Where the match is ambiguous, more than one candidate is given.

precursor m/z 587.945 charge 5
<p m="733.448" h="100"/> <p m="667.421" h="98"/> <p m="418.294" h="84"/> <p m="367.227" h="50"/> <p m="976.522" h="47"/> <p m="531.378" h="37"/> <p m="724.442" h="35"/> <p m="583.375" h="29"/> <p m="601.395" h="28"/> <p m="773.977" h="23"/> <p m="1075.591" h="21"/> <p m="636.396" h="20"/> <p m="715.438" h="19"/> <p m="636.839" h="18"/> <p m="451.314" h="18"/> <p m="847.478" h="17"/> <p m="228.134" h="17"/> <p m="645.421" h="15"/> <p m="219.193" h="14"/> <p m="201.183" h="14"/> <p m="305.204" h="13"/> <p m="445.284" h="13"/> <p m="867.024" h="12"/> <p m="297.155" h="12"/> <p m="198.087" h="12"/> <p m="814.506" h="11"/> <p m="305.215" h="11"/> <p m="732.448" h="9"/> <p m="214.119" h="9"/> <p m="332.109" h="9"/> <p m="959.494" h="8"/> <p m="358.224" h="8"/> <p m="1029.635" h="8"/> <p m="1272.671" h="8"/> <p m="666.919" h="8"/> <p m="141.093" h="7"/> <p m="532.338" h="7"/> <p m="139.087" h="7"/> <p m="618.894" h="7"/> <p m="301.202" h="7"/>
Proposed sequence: (itraq8)-IINSDEVQSVVNPAK(itraq8)PGQK(itraq8) (prob. 0.99)
Calculated monoisotopic mass: 2934.6906 Da; Intensity explained: 84%; Bonds covered: 16 of 18
Peak labels:
214.119,VN internal
228.134,IN internal
305.215,intact tag
332.109,SDE internal
367.227,y_4++
418.294,b_1+
445.284,y_7+++
451.314,y_1+
531.378,b_2+
583.375,y_5++
601.395,PAK(itraq8) internal
618.894,y_6++
636.396,y_3+
645.421,b_3+
667.421,y_7++
715.438,y_4-H2O+
724.442,y_8++
732.448,b_4+
733.448,y_4+
773.977,y_9++
847.478,b_5+
867.024,y_11++
959.494,b_6-NH3+
976.522,b_6+
1075.591,b_7+
1272.671,b_9-H2O+

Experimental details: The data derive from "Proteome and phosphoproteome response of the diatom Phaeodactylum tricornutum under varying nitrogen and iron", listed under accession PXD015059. organism=Phaeodactylum tricornutum. Experimental condition: material: cells; fraction: fraction 3. For these measurements the instrument was LTQ Orbitrap Velos.